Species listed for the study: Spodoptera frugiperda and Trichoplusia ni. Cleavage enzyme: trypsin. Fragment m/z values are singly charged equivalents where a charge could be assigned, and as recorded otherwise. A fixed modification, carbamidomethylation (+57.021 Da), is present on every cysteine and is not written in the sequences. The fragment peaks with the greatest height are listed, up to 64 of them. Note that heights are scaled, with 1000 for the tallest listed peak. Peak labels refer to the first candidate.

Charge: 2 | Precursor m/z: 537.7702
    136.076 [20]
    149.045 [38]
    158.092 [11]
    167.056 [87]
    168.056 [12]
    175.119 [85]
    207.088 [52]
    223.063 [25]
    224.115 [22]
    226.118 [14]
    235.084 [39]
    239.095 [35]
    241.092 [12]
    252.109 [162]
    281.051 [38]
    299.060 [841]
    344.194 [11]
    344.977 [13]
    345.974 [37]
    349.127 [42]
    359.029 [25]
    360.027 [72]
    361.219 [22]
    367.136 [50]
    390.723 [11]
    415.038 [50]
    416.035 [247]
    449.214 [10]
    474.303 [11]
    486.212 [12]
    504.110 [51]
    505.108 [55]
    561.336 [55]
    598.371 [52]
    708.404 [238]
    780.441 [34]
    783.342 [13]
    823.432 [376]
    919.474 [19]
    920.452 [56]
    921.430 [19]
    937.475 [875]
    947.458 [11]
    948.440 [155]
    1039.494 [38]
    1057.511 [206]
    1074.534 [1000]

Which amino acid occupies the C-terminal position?
R = arginine.

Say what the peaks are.
175.119 → y1
361.219 → y3
474.303 → y4
561.336 → y5
708.404 → y6
823.432 → y7
937.475 → y8
252.109 → b2
367.136 → b3
158.092 → y1-NH3
344.194 → y3-NH3
920.452 → y8-NH3
235.084 → b2-NH3
349.127 → b3-H2O
783.342 → b7-H2O
224.115 → a2
1074.534 → p

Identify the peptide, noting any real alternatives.
HNDFSLSVR [high]